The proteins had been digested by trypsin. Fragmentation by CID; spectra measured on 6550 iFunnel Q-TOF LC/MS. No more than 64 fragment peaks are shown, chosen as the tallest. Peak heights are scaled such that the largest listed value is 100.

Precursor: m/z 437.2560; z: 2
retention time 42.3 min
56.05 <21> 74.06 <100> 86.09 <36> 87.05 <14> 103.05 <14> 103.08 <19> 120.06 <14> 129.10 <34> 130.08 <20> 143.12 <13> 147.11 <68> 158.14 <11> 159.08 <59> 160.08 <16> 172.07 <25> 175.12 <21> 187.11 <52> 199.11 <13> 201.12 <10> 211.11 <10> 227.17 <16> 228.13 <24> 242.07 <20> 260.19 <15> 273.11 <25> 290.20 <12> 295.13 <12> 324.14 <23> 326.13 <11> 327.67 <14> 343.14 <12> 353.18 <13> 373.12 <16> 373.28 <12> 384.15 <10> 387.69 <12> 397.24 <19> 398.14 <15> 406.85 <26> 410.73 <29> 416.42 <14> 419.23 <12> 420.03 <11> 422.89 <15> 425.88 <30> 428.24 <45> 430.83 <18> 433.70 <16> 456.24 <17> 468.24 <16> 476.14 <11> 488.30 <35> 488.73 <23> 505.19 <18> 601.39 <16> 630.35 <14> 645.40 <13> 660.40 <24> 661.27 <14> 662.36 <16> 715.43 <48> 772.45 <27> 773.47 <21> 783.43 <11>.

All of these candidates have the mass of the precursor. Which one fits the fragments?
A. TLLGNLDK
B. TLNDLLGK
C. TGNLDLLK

C; TGNLDLLK.

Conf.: firm
Labelled peaks:
y1: 147.11
y2: 260.19
y3: 373.28
y4: 488.30
y5: 601.39
y6: 715.43
y7: 772.45
b2: 159.08
b3: 273.11
y1-NH3: 130.08
a1: 74.06
parent-H2O++: 428.24
NLDL internal: 456.24
imm(L/I): 86.09
b2 isotope: 160.08